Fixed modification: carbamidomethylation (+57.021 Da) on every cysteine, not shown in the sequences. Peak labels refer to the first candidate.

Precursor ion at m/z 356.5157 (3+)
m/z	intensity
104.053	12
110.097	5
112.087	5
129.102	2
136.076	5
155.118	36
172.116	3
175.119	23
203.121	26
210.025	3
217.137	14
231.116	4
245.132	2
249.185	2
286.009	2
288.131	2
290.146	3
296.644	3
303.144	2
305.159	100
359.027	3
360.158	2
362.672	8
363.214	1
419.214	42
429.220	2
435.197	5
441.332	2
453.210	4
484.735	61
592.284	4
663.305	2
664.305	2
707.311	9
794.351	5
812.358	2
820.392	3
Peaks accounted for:
175.119: y1
290.146: y2
305.159: y4^2
362.672: y5^2
419.214: y6^2
484.735: y7^2
231.116: b2
429.220: y3-NH3
592.284: y4-NH3
296.644: y4-NH3^2
707.311: y5-NH3
820.392: y6-NH3
203.121: a2
217.137: int. ML-CO
245.132: int. ML
360.158: int. MLD
435.197: int. DYR
104.053: imm. M
112.087: imm. R-NH3
136.076: imm. Y
Candidates: {"VMLDYRDR": "high"}
Elemental formula: C45H74N14O14S; Share of listed intensity explained: 81%; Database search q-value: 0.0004; From protein: Afamin (Afm, O89020); Position in protein: 69-76; Neutral mass: 1066.525 Da

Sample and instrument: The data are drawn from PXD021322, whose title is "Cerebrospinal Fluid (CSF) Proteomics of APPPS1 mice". The sample was taken from Mus musculus. The study explores proteome changes in the cerebrospinal fluid of APPPS1 transgenic mice, a model of β-amyloidosis, across age and disease. The aim is to relate cerebrospinal fluid protein changes to disease-state microglia signatures. Recorded for this sample: material: cerebrospinal fluid; time: adult. Enzymatic digestion was performed using trypsin. The instrument was Q Exactive, and the fragmentation method was HCD.